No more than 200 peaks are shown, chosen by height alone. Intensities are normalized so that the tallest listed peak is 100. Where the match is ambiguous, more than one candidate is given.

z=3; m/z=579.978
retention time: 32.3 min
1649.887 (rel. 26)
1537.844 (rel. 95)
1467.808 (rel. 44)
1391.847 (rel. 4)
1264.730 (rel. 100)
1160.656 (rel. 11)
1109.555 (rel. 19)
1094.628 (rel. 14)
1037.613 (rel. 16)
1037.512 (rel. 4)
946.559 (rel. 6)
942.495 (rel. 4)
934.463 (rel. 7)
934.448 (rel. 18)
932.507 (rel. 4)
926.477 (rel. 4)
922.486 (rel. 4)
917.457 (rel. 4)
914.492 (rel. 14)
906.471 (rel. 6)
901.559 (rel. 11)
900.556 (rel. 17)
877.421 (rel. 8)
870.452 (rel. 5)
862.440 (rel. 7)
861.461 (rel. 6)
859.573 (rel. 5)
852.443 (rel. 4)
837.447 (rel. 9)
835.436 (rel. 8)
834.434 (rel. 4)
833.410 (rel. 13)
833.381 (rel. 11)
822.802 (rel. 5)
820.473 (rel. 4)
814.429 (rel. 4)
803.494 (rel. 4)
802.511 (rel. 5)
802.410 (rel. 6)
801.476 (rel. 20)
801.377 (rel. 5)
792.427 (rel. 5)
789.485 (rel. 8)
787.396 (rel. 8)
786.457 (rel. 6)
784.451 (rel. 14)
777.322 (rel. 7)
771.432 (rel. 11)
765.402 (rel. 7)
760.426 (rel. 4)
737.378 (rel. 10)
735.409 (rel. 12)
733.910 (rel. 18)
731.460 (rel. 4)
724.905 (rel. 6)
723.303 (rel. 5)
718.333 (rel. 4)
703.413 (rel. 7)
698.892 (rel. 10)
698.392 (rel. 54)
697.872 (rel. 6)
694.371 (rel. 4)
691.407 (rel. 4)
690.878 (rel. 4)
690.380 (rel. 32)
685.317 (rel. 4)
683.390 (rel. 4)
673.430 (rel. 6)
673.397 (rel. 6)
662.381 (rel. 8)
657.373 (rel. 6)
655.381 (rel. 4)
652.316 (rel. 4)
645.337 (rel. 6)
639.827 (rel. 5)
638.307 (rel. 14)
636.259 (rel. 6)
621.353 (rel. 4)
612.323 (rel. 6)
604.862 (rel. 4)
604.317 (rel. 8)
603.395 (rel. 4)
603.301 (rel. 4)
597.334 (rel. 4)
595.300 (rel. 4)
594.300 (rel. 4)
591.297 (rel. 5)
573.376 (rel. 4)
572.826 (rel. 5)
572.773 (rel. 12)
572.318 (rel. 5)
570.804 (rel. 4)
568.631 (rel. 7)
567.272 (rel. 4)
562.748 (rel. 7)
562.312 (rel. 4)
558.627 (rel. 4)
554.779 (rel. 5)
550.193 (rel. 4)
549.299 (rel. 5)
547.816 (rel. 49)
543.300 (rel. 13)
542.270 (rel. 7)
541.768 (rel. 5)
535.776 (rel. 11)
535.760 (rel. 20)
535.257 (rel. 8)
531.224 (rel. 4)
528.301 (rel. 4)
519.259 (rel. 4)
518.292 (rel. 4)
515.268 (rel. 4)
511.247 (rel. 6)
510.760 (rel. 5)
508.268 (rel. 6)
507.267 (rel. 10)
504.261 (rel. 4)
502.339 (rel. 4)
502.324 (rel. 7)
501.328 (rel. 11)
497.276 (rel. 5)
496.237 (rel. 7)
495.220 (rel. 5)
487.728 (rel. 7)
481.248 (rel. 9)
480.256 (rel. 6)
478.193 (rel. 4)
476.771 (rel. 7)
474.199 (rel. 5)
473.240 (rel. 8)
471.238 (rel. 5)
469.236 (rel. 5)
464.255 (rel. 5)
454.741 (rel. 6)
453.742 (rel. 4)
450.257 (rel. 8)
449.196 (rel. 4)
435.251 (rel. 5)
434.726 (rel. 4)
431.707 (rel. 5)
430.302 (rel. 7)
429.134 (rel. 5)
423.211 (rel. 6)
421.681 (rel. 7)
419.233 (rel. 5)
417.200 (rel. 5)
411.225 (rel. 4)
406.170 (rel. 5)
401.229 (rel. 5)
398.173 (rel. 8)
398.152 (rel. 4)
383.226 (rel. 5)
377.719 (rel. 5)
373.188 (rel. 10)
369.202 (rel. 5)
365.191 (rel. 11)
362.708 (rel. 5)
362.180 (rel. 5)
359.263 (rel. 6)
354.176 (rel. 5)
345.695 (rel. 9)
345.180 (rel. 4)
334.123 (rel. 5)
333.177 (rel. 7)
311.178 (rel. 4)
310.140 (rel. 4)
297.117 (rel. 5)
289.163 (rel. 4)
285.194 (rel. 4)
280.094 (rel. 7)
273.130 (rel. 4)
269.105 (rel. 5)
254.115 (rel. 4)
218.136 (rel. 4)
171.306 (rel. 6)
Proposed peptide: AQ(deam)AAMGIGHVQTAAAVLK, probability 90%; else AQAAMGIGHVQTAAAVLK with an M+1 precursor, probability 5%
Modifications: deamidation on Q2 | Elemental formula: C75H128N22O23S | Matched intensity: 35% | Backbone bonds with an ion: 13 of 17 | Protein: Aldehyde dehydrogenase (CCNA_00424, A0A0H3C6U9) | Position in protein: 102-119 | Species: Caulobacter vibrioides
Peak assignments, assuming the first:
m/z 359.26: y3
m/z 430.30: y4
m/z 501.33: y5
m/z 673.43: y7
m/z 801.48: y8
m/z 900.56: y9
m/z 1037.61: y10
m/z 1094.63: y11
m/z 547.82: y11²⁺
m/z 1264.73: y13
m/z 698.39: y14²⁺
m/z 733.91: y15²⁺
m/z 1537.84: y16
m/z 474.20: b5
m/z 531.22: b6
m/z 469.24: b10²⁺
m/z 784.45: y8-NH3
m/z 724.91: y15-H2O²⁺
m/z 760.43: y16-H2O²⁺
m/z 1649.89: y17-NH3
m/z 254.12: b3-H2O
m/z 787.40: b17-H2O²⁺
m/z 365.19: internal HVQ
m/z 373.19: internal AMGI
m/z 698.89: y14²⁺ isotope
m/z 901.56: y9 isotope

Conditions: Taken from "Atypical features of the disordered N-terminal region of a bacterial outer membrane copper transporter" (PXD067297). Derived from Caulobacter vibrioides NA1000. Proteins were subjected to digestion with trypsin. Source instrument: timsTOF Pro.